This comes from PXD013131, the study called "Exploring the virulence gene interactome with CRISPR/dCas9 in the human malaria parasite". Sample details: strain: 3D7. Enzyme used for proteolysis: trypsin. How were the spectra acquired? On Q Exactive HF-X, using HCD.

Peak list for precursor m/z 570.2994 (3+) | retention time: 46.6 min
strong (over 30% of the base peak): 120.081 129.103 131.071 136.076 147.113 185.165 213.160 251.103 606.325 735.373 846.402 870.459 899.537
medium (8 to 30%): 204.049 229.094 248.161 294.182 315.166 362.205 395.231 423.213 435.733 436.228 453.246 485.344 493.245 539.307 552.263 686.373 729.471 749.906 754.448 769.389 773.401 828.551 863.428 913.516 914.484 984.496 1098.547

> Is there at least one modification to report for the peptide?
Nope.

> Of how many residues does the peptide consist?
Number of residues: 15.

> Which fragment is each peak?
y4 (539.307), y5 +F (686.373), y6 +S (773.401), y7 +P (870.459), y7^2+ (435.733), y8 +N (984.496), y9 +N (1098.547), y10^2+ +I (606.325), immonium F (120.081)

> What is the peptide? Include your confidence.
{"IGNNVINNPSFHINR": "very high, 99%"}
Probably co-isolated: DYQELMNTK, charge 2, m/z 571.26; its peaks: y1 (147.113), y2 (248.161), y3 (362.205), y4 (493.245), y6 (735.373), y7 (863.428)